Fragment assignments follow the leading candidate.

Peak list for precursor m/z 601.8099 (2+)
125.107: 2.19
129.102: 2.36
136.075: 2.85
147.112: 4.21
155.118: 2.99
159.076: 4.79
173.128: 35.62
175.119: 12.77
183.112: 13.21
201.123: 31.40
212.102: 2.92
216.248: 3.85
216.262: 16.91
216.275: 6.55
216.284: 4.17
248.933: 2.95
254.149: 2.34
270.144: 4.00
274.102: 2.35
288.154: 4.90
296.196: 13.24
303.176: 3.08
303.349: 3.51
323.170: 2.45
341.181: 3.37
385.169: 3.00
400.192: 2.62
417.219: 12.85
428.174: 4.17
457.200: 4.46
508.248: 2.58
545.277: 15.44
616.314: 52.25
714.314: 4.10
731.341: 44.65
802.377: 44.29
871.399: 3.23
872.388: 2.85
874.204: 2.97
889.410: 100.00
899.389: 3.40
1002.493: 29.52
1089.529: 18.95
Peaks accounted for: 175.119 y1 | 303.176 y2 | 417.219 y3 | 545.277 y4 | 616.314 y5 | 731.341 y6 | 802.377 y7 | 889.410 y8 | 1002.493 y9 | 1089.529 y10 | 201.123 b2 | 400.192 y3-NH3 | 714.314 y6-NH3 | 871.399 y8-H2O | 872.388 y8-NH3 | 183.112 b2-H2O | 296.196 b3-H2O | 173.128 a2 | 159.076 internal SA | 270.144 internal SLS-H2O | 274.102 internal SAD | 288.154 internal SLS
Ranking:
1. LSLSADAQNQR - 99%
PTMs: none; Theoretical neutral mass: 1201.6051 Da; Precursor error: +0.1 ppm; Intensity explained: 84%; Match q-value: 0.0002

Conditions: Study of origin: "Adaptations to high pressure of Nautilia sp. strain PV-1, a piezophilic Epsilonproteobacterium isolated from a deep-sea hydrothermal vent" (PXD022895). The material is from Nautilia sp. PV-1. Sample details: strain: PV-1; material: cells; genome: NZ_CP026530. Proteolysis: trypsin. These spectra were measured on Q Exactive HF.